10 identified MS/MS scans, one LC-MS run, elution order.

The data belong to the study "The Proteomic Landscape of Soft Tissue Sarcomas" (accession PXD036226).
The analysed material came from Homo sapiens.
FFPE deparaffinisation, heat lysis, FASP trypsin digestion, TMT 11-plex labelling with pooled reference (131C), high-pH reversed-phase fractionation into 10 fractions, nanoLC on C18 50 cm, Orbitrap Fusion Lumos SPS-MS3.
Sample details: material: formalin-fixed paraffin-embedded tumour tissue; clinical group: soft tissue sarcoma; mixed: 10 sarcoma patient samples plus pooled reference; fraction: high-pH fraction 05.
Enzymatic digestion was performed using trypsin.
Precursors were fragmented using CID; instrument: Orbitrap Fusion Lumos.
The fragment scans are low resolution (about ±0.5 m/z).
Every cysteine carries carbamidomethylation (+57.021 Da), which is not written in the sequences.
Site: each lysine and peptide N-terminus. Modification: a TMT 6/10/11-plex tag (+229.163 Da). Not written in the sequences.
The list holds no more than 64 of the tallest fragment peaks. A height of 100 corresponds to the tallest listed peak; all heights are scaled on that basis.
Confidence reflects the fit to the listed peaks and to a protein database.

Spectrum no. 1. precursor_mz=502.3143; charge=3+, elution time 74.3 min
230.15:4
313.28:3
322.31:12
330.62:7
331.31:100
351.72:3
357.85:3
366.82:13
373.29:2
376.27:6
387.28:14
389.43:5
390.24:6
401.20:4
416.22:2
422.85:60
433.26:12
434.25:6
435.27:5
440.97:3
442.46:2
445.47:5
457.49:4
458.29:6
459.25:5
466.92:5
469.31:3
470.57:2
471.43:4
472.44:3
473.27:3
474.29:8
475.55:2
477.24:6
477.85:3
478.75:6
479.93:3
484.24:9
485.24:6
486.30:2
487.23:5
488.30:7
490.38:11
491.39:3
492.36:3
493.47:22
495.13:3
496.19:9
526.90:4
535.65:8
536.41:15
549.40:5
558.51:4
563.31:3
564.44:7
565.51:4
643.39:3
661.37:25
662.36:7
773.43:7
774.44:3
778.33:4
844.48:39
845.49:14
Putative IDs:
1) TESLLGLWK - 90%
Molecular formula: C65[13C]8H119N13[15N]2O18
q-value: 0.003
Peak annotations:
- y1, 376.27
- y4++, 366.82
- y5++, 422.85
- b5, 773.43
- b5++, 387.28
- b5 M+1, 774.44

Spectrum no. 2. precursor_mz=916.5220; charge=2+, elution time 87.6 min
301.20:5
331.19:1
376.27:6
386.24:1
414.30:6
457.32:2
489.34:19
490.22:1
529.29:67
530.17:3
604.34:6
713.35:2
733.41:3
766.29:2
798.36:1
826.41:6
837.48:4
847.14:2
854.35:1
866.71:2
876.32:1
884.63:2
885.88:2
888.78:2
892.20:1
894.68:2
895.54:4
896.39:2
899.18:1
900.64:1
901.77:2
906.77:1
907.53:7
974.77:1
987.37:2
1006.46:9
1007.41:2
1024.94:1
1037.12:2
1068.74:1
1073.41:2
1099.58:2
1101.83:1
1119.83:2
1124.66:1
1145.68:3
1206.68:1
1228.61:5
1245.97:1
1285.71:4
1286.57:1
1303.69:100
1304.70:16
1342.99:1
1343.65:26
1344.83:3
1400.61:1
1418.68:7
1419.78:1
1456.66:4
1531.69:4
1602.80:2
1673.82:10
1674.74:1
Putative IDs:
1) AIDPSISWEDIK - 99%
Molecular formula: C78[13C]8H136N16[15N]2O25
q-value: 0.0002
Peak annotations:
- y1, 376.27
- y2, 489.34
- y3, 604.34
- y4, 733.41
- y6, 1006.46
- y9, 1303.69
- y10, 1418.68
- y11, 1531.69
- b1, 301.20
- b2, 414.30
- b3, 529.29
- b5, 713.35
- b6, 826.41
- b8, 1099.58
- b9, 1228.61
- b10, 1343.65
- b11, 1456.66
- y9-H2O, 1285.71
- b7-H2O, 895.54
- prec-H2O++, 907.53
- y2 M+1, 490.22
- b3 M+1, 530.17
- b7-H2O M+1, 896.39
- y6 M+1, 1007.41
- y9 M+1, 1304.70
- b10 M+1, 1344.83
- y10 M+1, 1419.78

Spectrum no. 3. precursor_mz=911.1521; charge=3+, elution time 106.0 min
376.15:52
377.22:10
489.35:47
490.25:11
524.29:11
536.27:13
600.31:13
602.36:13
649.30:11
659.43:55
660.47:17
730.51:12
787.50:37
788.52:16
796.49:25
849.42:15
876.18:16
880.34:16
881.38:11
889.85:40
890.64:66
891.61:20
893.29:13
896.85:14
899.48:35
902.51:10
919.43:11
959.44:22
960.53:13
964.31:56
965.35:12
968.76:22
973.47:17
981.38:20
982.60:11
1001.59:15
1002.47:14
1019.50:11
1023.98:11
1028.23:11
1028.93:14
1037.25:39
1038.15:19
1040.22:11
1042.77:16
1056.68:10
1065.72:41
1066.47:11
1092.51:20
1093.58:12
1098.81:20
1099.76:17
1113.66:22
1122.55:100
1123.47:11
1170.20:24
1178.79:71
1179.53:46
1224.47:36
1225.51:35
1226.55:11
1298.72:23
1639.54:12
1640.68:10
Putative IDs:
1) TECFITGWGETQGTFGAGLLK - 99%
Molecular formula: C118[13C]8H193N27[15N]2O36S
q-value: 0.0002
Peak annotations:
- y1, 376.15
- y2, 489.35
- y3, 602.36
- y4, 659.43
- y5, 730.51
- y6, 787.50
- y9, 1092.51
- y15++, 876.18
- b5, 880.34
- b6, 981.38
- b8, 1224.47
- b12, 1639.54
- b14++, 899.48
- b16++, 1001.59
- b17++, 1037.25
- b18++, 1065.72
- b20++, 1178.79
- b14-H2O++, 890.64
- y18++ or b18-H2O++, 1056.68
- y1 M+1, 377.22
- y2 M+1, 490.25
- y4 M+1, 660.47
- y6 M+1, 788.52
- b5 M+1, 881.38
- y9 M+1, 1093.58
- b8 M+1, 1225.51
- b12 M+1, 1640.68

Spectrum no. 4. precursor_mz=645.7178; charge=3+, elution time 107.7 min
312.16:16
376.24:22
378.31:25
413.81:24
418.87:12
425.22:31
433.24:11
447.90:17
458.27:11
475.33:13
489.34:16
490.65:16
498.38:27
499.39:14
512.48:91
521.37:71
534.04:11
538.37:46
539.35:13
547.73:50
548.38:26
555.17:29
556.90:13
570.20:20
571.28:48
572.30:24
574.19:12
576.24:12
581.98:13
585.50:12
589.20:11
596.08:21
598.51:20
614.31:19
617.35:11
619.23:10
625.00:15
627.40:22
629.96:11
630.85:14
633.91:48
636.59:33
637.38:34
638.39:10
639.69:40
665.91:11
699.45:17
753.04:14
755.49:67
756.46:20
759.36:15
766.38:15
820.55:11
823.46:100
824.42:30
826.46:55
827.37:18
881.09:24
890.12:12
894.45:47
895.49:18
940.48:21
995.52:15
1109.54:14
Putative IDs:
1) DLIALANTAGEVLLHR - 99%
Molecular formula: C83[13C]4H148N23[15N]O25
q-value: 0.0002
Peak annotations:
- y2, 312.16
- y3, 425.22
- y4, 538.37
- y5, 637.38
- y6, 766.38
- y7, 823.46
- y8, 894.45
- y8++, 447.90
- y9, 995.52
- y9++, 498.38
- y10, 1109.54
- b2, 458.27
- b3, 571.28
- b5, 755.49
- b6, 826.46
- b7, 940.48
- b8++, 521.37
- b9++, 556.90
- b10++, 585.50
- b12++, 699.45
- b15++, 881.09
- b8-H2O++, 512.48
- b9-H2O++, 547.73
- prec-H2O+++, 639.69
- y4 M+1, 539.35
- b3 M+1, 572.30
- y5 M+1, 638.39
- b5 M+1, 756.46
- y7 M+1, 824.42
- b6 M+1, 827.37
- y8 M+1, 895.49

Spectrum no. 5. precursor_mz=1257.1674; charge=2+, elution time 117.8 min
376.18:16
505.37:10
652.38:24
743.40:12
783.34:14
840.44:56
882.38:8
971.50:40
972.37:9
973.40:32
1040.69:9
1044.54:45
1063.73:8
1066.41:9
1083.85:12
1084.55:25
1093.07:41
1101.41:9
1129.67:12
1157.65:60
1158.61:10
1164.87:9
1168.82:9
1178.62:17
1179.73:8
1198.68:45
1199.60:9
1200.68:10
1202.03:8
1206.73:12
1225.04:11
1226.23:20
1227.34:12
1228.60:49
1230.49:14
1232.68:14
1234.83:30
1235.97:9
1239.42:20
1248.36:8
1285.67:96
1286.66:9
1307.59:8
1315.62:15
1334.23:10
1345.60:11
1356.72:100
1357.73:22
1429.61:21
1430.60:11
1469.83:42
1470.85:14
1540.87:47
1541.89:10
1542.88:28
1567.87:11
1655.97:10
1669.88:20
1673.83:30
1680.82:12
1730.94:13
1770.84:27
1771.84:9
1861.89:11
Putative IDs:
1) VPSTETEALASNLMGMFEK - 99%
Molecular formula: C104[13C]8H183N23[15N]2O35S2
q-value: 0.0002
Peak annotations:
- y1, 376.18
- y2, 505.37
- y3, 652.38
- y4, 783.34
- y5, 840.44
- y6, 971.50
- y7, 1084.55
- y8, 1198.68
- y9, 1285.67
- y10, 1356.72
- y11, 1469.83
- y12, 1540.87
- y13, 1669.88
- y14, 1770.84
- y18++, 1093.07
- b5, 743.40
- b7, 973.40
- b8, 1044.54
- b9, 1157.65
- b10, 1228.60
- b11, 1315.62
- b12, 1429.61
- b13, 1542.88
- b14, 1673.83
- b15, 1730.94
- b16, 1861.89
- a9, 1129.67
- a10, 1200.68
- prec-H2O++, 1248.36
- y6 M+1, 972.37
- b9 M+1, 1158.61
- y8 M+1, 1199.60
- y9 M+1, 1286.66
- y10 M+1, 1357.73
- b12 M+1, 1430.60
- y11 M+1, 1470.85
- y12 M+1, 1541.89
- y14 M+1, 1771.84

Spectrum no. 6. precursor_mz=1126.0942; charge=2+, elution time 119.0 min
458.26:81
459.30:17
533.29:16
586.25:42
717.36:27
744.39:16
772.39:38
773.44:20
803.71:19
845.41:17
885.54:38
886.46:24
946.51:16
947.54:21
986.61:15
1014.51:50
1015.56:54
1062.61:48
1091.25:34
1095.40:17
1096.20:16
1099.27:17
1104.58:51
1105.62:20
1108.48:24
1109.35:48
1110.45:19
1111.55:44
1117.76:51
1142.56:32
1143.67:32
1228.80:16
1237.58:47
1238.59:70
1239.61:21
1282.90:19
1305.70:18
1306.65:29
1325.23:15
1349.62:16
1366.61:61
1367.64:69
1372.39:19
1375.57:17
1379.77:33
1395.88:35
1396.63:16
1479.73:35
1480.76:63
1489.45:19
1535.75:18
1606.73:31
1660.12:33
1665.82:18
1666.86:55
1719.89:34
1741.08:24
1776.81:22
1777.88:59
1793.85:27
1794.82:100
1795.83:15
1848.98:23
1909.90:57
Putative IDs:
1) IDQWLEQYTQAIETAGR - 99%
Molecular formula: C97[13C]4H156N25[15N]O32
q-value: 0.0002
Peak annotations:
- y5, 533.29
- y7, 717.36
- y8, 845.41
- y9, 946.51
- y10, 1109.35
- y11, 1237.58
- y12, 1366.61
- y13, 1479.73
- y14, 1665.82
- y15, 1793.85
- b2, 458.26
- b3, 586.25
- b4, 772.39
- b5, 885.54
- b6, 1014.51
- b7, 1142.56
- b8, 1305.70
- y12-NH3, 1349.62
- y15-NH3, 1776.81
- a4, 744.39
- a6, 986.61
- b2 M+1, 459.30
- b4 M+1, 773.44
- b5 M+1, 886.46
- y10 M+1, 1110.45

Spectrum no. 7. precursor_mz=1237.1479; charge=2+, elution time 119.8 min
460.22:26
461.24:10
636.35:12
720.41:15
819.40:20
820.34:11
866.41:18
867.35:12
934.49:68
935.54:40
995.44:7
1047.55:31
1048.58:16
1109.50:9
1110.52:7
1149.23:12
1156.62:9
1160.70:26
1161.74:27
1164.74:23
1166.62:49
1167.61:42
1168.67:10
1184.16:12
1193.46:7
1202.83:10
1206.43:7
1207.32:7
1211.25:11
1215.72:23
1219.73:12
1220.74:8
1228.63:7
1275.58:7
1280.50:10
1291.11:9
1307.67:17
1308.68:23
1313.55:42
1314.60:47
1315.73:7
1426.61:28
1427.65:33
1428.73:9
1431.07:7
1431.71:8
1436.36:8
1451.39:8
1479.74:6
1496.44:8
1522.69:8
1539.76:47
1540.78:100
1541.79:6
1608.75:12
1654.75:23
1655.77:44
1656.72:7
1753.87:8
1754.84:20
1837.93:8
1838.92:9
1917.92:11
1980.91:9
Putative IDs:
1) VMPYVDILFGNETEAATFAR - 99%
Molecular formula: C110[13C]4H174N25[15N]O33S
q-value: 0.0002
Peak annotations:
- y6, 636.35
- y8, 866.41
- y9, 995.44
- y10, 1109.50
- y11, 1166.62
- y12, 1313.55
- y13, 1426.61
- y14, 1539.76
- y15, 1654.75
- y16, 1753.87
- b2, 460.22
- b4, 720.41
- b5, 819.40
- b6, 934.49
- b7, 1047.55
- b8, 1160.70
- b9, 1307.67
- b14, 1837.93
- y14-NH3, 1522.69
- b2 M+1, 461.24
- b5 M+1, 820.34
- y8 M+1, 867.35
- b6 M+1, 935.54
- b7 M+1, 1048.58
- y10 M+1, 1110.52
- y11 M+1, 1167.61
- b14 M+1, 1838.92

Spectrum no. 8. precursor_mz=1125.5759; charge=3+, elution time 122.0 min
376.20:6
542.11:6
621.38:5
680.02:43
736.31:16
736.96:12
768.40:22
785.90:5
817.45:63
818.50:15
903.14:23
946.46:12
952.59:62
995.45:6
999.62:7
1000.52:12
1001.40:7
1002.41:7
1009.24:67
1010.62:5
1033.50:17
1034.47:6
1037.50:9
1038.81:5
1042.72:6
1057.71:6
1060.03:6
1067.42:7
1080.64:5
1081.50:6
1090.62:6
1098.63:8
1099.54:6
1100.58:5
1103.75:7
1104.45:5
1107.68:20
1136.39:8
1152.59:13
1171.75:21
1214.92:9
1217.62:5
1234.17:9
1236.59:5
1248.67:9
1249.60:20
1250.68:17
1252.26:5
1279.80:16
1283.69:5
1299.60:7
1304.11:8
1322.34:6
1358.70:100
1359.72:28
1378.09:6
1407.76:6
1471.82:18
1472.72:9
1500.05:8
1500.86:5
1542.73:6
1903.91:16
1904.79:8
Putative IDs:
1) EVYM[Oxidation]PSSIFQDDFVIPDISEPGTWK - 99%
Molecular formula: C150[13C]8H234N30[15N]2O47S
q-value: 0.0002
Peak annotations:
- y1, 376.20
- y5, 817.45
- y6, 946.46
- y7, 1033.50
- y10, 1358.70
- y10++, 680.02
- y11, 1471.82
- y11++, 736.31
- y12++, 785.90
- y16++, 1038.81
- y21++, 1304.11
- b3, 621.38
- b4, 768.40
- b8, 1152.59
- b9, 1299.60
- b11, 1542.73
- b13++, 903.14
- b14, 1903.91
- b14++, 952.59
- b15++, 1009.24
- b16++, 1057.71
- b18++, 1171.75
- b19++, 1214.92
- b20++, 1279.80
- b24++ or y24-H2O++, 1500.05
- y5 M+1, 818.50
- y7 M+1, 1034.47
- y10 M+1, 1359.72
- y11 M+1, 1472.72
- b14 M+1, 1904.79

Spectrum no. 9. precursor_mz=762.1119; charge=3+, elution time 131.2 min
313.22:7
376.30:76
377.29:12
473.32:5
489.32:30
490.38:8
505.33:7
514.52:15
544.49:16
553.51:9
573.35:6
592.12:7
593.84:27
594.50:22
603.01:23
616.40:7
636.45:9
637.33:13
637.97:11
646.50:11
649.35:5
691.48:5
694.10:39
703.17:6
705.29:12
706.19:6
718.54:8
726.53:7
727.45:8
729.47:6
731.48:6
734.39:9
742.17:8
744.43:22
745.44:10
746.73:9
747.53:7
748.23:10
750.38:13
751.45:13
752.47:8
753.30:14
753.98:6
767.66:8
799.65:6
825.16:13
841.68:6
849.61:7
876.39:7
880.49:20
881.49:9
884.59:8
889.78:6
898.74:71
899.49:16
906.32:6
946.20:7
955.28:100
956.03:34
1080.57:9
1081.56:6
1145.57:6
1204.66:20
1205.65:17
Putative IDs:
1) AFPAFLQTVSLEDFLK - 99%
Molecular formula: C104[13C]8H172N20[15N]2O28
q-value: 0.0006
Peak annotations:
- y1, 376.30
- y2, 489.32
- y3, 636.45
- y4, 751.45
- y5, 880.49
- y7, 1080.57
- y10++, 705.29
- b4, 616.40
- b6, 876.39
- b8++, 553.51
- b9, 1204.66
- b9++, 603.01
- b10++, 646.50
- b12++, 767.66
- b13++, 825.16
- b14++, 898.74
- b15++, 955.28
- y4-NH3, 734.39
- b8-H2O++, 544.49
- b9-H2O++, 593.84
- b10-H2O++, 637.33
- b11-H2O++, 694.10
- b15-H2O++, 946.20
- y1 M+1, 377.29
- y2 M+1, 490.38
- y5 M+1, 881.49
- y7 M+1, 1081.56
- b9 M+1, 1205.65

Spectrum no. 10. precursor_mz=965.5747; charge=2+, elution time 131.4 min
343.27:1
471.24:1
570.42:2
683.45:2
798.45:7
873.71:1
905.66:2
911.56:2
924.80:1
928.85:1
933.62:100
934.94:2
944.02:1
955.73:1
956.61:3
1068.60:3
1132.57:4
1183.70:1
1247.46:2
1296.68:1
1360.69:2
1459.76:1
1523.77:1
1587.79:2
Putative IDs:
1) IQVIDISM[Oxidation]ILAEAIR - 90%
Molecular formula: C83[13C]4H153N20[15N]O25S
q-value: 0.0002
Peak annotations:
- y10, 1132.57
- y12, 1360.69
- b4, 683.45
- b5, 798.45
- b6, 911.56
- prec-H2O++, 956.61